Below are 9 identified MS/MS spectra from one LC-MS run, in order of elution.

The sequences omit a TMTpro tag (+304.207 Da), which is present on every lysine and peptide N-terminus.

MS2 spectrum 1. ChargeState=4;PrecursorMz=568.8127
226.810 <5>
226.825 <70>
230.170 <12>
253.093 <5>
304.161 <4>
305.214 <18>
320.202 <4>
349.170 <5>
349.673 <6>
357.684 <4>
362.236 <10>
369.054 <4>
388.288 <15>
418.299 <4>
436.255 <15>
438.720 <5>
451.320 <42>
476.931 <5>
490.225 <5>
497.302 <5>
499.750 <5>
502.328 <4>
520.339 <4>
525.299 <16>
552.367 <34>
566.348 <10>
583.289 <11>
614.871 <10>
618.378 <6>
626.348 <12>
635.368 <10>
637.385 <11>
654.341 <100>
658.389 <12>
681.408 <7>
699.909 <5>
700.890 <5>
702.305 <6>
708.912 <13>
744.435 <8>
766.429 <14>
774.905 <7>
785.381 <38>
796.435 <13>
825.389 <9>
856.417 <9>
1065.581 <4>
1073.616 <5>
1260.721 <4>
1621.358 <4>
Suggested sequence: GYEMATSKDETK (secure)
PTMs: only the fixed ones; Calculated monoisotopic mass: 2271.2238 Da; Bond coverage: 11 of 11; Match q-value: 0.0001; Protein match: DUF3972 domain-containing protein (Bd3881, Q6MGP3); Precursor neutral mass: 2271.222 Da; Stretches of unproven order: none
Peak annotations: 305.214 (cleaved tag) | 362.236 (b_1) | 451.320 (y_1) | 497.302 (a_2) | 502.328 (internal SK-H2O) | 520.339 (internal SK) | 525.299 (b_2) | 552.367 (y_2) | 614.871 (y_5²⁺) | 626.348 (a_3) | 635.368 (internal SKD) | 654.341 (b_3) | 658.389 (y_6²⁺) | 681.408 (y_3) | 699.909 (y_7-H2O²⁺) | 708.912 (y_7²⁺) | 744.435 (y_8²⁺) | 785.381 (b_4) | 796.435 (y_4) | 856.417 (b_5)

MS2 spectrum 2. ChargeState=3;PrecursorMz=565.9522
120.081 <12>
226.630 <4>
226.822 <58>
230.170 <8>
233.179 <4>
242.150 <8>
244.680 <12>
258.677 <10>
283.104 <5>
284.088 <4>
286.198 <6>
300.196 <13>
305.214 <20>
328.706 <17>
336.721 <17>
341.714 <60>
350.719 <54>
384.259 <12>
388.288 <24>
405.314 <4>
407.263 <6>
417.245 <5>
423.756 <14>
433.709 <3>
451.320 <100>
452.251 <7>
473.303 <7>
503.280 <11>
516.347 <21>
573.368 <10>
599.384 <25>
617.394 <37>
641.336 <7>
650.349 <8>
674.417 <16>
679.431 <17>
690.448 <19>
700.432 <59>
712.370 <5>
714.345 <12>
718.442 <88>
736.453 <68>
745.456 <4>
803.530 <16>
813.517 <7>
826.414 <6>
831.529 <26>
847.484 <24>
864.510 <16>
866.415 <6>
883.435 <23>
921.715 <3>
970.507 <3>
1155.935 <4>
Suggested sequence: M(ox)DFVGNASHELR (probable)
PTMs: oxidation on M1; Calculated monoisotopic mass: 1694.8371 Da; Bond coverage: 7 of 11; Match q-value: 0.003; Protein match: histidine kinase (phoR, Q6MP47); Precursor neutral mass: 1694.835 Da; Stretches of unproven order: D2-F3, S8-H9, E10-R12
Peak annotations: 120.081 (imm. F) | 305.214 (cleaved tag) | 417.245 (y_3) | 433.709 (y_8-NH3²⁺) | 452.251 (b_1) | 503.280 (b_2-CH4SO) | 641.336 (y_5) | 650.349 (b_3-CH4SO) | 712.370 (y_6) | 714.345 (b_3) | 826.414 (y_7) | 866.415 (y_8-NH3) | 883.435 (y_8)

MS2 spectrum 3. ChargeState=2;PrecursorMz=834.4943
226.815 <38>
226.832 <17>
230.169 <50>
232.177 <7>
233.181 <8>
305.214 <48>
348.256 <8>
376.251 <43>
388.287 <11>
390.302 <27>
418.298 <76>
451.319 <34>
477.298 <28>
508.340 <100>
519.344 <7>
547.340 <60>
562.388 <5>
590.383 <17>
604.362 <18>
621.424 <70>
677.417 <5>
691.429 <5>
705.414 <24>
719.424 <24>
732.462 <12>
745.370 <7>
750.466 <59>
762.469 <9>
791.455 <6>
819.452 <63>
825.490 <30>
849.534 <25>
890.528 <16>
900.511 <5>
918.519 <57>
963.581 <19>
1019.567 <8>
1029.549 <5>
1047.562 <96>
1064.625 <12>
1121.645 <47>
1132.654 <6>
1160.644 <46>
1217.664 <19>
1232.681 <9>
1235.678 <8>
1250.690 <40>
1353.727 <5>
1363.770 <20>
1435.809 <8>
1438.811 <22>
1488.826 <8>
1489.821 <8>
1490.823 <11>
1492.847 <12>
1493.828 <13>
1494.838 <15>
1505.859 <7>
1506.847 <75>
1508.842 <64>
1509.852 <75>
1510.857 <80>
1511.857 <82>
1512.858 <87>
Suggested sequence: LEGTNVELGK (secure)
PTMs: only the fixed ones; Calculated monoisotopic mass: 1666.9751 Da; Bond coverage: 9 of 9; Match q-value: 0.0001; Protein match: Succinate--CoA ligase [ADP-forming] subunit beta (sucC, Q6MGW1); Precursor neutral mass: 1666.974 Da; Stretches of unproven order: none
Peak annotations: 305.214 (cleaved tag) | 390.302 (a_1) | 418.298 (b_1) | 451.319 (y_1) | 508.340 (y_2) | 519.344 (a_2) | 547.340 (b_2) | 604.362 (b_3) | 621.424 (y_3) | 677.417 (a_4) | 705.414 (b_4) | 732.462 (y_4-H2O) | 750.466 (y_4) | 791.455 (a_5) | 819.452 (b_5) | 825.490 (parent-H2O²⁺) | 849.534 (y_5) | 890.528 (a_6) | 900.511 (b_6-H2O) | 918.519 (b_6) | 963.581 (y_6) | 1019.567 (a_7) | 1029.549 (b_7-H2O) | 1047.562 (b_7) | 1064.625 (y_7) | 1121.645 (y_8) | 1132.654 (a_8) | 1160.644 (b_8) | 1217.664 (b_9) | 1232.681 (y_9-H2O) | 1250.690 (y_9)

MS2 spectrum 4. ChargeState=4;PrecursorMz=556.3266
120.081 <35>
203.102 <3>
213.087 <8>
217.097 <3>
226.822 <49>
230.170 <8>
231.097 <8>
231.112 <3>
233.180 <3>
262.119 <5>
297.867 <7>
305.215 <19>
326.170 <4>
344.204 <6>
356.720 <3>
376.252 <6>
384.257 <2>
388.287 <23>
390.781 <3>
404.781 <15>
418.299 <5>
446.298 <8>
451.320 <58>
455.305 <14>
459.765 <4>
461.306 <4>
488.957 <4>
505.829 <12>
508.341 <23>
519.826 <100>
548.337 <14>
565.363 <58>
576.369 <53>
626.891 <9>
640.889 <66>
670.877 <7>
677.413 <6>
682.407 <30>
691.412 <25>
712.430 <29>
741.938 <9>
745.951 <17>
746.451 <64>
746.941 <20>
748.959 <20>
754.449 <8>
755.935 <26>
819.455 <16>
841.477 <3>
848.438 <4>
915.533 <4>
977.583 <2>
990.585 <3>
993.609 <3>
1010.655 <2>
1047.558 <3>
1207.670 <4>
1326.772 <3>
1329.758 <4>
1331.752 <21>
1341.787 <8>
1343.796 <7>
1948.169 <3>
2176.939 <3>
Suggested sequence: AKTELETEFNK (secure)
PTMs: only the fixed ones; Calculated monoisotopic mass: 2221.2776 Da; Bond coverage: 10 of 10; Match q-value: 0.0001; Protein match: OmpH protein (ompH, Q6MMX8); Precursor neutral mass: 2221.277 Da; Stretches of unproven order: none
Peak annotations: 120.081 (imm. F) | 203.102 (internal TE-CO) | 213.087 (internal TE-H2O) | 231.097 (internal TE) | 262.119 (internal FN) | 305.215 (cleaved tag) | 356.720 (y_3²⁺) | 376.252 (b_1) | 404.781 (b_2²⁺) | 446.298 (b_3-H2O²⁺) | 451.320 (y_1) | 455.305 (b_3²⁺) | 519.826 (b_4²⁺) | 548.337 (y_2-NH3) | 565.363 (y_2) | 576.369 (b_5²⁺) | 640.889 (b_6²⁺) | 682.407 (b_7-H2O²⁺) | 691.412 (b_7²⁺) | 712.430 (y_3) | 755.935 (b_8²⁺) | 841.477 (y_4)

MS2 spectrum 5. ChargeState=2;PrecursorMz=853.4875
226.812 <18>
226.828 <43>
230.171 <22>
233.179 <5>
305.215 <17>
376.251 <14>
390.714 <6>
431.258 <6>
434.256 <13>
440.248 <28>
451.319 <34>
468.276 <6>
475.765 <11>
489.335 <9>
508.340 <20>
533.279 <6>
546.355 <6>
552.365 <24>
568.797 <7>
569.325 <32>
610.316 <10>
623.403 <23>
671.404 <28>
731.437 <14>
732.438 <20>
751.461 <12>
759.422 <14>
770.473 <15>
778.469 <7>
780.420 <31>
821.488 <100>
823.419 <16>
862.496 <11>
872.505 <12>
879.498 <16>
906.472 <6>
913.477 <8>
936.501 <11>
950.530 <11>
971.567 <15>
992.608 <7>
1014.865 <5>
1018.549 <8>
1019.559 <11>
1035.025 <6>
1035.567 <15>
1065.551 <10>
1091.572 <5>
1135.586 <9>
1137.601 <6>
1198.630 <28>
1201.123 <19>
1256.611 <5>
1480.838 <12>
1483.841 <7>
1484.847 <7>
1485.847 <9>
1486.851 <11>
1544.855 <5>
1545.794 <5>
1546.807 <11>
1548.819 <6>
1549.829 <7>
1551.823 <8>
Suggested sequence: EM(ox)LEIVYGK (secure)
PTMs: oxidation on M2; Calculated monoisotopic mass: 1704.9617 Da; Bond coverage: 6 of 8; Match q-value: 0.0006; Protein match: Probable cytochrome C-type biogenesis protein (Bd1606, Q6MMM1); Precursor neutral mass: 1704.960 Da; Stretches of unproven order: M2-E4
Peak annotations: 305.215 (cleaved tag) | 434.256 (b_1) | 451.319 (y_1) | 508.340 (y_2) | 671.404 (y_3) | 759.422 (b_4-CH4SO) | 770.473 (y_4) | 821.488 (parent-CH4SO²⁺) | 823.419 (b_4) | 872.505 (b_5-CH4SO) | 936.501 (b_5) | 971.567 (b_6-CH4SO) | 1035.567 (b_6) | 1198.630 (b_7)

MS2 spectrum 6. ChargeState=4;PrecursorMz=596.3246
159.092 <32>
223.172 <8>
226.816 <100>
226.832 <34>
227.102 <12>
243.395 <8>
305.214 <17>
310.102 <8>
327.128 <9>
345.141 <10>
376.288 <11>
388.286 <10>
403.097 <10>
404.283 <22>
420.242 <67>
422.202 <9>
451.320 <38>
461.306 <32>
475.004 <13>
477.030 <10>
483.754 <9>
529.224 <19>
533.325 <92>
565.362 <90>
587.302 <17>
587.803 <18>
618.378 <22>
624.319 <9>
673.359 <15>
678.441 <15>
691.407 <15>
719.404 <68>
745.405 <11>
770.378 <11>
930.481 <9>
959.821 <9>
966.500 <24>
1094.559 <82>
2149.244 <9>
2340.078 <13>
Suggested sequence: DIWPSSQEIQDTINK (probable)
PTMs: only the fixed ones; Calculated monoisotopic mass: 2381.2724 Da; Bond coverage: 6 of 14; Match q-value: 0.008; Protein match: Aconitate hydratase (acnA, Q6MIH9); Precursor neutral mass: 2381.269 Da; Stretches of unproven order: P4-T12
Peak annotations: 159.092 (imm. W) | 305.214 (cleaved tag) | 327.128 (internal SQE-H2O) | 345.141 (internal SQE) | 420.242 (b_1) | 451.320 (y_1) | 529.224 (internal PSSQE) | 533.325 (b_2) | 565.362 (y_2) | 678.441 (y_3) | 691.407 (a_3) | 719.404 (b_3)

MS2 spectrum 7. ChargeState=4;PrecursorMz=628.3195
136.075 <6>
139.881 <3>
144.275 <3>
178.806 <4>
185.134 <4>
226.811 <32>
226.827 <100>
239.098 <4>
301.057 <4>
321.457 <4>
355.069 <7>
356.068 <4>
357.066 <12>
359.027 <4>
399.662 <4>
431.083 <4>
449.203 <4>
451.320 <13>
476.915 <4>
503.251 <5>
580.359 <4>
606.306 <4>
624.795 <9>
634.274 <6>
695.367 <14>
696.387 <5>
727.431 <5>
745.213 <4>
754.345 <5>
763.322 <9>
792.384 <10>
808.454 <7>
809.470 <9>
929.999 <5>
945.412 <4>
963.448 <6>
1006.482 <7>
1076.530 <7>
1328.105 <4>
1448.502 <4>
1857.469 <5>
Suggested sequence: TDHSIM(ox)QDMQYIFEK (probable)
PTMs: oxidation on M6; Calculated monoisotopic mass: 2509.2478 Da; Bond coverage: 6 of 14; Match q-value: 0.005; Protein match: Biosynthetic arginine decarboxylase (speA, Q6MQU4); Precursor neutral mass: 2509.249 Da; Stretches of unproven order: T1-M6, Q7-D8, M9-Q10, Y11-I12
Peak annotations: 136.075 (imm. Y) | 451.320 (y_1) | 503.251 (b_6²⁺) | 580.359 (y_2) | 624.795 (b_8²⁺) | 727.431 (y_3) | 754.345 (b_10²⁺)

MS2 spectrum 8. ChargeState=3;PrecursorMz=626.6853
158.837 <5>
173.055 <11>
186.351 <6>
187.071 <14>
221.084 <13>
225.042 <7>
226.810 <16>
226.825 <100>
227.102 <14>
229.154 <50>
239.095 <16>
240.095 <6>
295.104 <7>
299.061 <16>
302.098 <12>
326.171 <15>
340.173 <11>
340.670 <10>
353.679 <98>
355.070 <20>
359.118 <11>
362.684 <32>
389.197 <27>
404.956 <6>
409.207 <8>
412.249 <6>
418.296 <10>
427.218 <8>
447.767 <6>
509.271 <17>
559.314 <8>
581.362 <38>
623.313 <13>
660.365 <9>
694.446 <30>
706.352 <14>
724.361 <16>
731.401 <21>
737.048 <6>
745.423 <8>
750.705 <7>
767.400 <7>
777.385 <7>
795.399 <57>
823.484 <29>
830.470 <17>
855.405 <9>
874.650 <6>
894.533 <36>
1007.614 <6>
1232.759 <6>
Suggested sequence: LYIEAISEPEVTPI (secure)
PTMs: only the fixed ones; Calculated monoisotopic mass: 1877.0358 Da; Bond coverage: 7 of 13; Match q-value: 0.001; Protein match: DUF992 domain-containing protein (Bd2918, Q6MJ65); Precursor neutral mass: 1877.034 Da; Stretches of unproven order: S7-T12, P13-I14
Peak annotations: 229.154 (y_2) | 326.171 (internal PEV) | 418.296 (b_1) | 427.218 (internal ISEP) | 581.362 (b_2) | 694.446 (b_3) | 823.484 (b_4) | 894.533 (b_5) | 1007.614 (b_6)

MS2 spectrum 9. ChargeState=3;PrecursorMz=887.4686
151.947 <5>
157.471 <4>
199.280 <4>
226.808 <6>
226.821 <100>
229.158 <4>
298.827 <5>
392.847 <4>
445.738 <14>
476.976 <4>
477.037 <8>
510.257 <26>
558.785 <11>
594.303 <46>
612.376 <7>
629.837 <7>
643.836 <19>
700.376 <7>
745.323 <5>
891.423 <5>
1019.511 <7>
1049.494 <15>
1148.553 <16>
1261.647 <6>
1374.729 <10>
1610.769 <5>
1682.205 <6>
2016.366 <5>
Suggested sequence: IGHYDEPAVLLVGTDMEDLLR (secure)
PTMs: only the fixed ones; Calculated monoisotopic mass: 2659.3852 Da; Bond coverage: 10 of 20; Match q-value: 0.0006; Protein match: Xanthine dehydrogenase, C-terminal subunit (xdhB, Q6MJY2); Precursor neutral mass: 2659.384 Da; Stretches of unproven order: I1-H3, Y4-D5, G13-T14, D15-R21
Peak annotations: 445.738 (b_5²⁺) | 510.257 (b_6²⁺) | 558.785 (b_7²⁺) | 594.303 (b_8²⁺) | 612.376 (b_3) | 643.836 (b_9²⁺) | 700.376 (b_10²⁺) | 891.423 (y_7) | 1019.511 (b_6) | 1049.494 (y_9) | 1148.553 (y_10) | 1261.647 (y_11) | 1374.729 (y_12)

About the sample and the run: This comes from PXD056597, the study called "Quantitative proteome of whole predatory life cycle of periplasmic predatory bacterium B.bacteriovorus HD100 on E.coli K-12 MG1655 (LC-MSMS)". Biological source: Bdellovibrio bacteriovorus HD100. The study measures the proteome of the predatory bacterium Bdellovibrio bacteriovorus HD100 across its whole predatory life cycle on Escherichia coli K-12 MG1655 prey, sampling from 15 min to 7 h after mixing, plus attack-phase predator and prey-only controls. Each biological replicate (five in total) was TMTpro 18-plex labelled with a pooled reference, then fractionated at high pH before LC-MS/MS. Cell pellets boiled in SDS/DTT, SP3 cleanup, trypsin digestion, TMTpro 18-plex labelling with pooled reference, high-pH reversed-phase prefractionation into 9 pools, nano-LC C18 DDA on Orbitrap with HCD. Conditions of this sample: strain: HD100 and K-12 MG1655; material: cell pellet; genotype: wild type; medium: Ca/HEPES buffer. Protease for the digest: trypsin. Note that the instrument was Orbitrap Fusion Lumos.